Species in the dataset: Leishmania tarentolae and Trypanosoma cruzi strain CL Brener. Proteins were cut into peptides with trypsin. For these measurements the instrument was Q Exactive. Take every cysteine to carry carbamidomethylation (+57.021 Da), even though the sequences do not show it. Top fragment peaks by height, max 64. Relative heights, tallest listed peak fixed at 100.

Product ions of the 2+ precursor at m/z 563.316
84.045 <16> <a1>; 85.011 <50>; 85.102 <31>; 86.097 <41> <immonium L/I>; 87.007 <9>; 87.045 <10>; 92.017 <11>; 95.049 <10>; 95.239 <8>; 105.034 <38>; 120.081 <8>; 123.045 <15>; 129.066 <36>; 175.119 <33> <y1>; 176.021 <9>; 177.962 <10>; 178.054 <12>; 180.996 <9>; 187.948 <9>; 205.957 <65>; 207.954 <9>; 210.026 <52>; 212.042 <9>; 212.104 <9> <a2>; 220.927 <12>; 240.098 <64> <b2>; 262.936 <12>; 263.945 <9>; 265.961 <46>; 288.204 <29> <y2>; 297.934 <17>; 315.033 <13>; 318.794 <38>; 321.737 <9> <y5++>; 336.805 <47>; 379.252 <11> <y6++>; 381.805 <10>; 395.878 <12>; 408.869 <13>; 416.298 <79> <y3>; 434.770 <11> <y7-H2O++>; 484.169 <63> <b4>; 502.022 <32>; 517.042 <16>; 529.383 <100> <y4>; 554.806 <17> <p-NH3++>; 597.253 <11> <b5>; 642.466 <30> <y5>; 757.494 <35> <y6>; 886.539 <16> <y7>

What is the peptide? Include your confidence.
1. [Gln->pyro-Glu]-QQEDIIKLR, probability 99%

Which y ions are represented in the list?
y1, y2, y3, y4, y5, y6 and y7.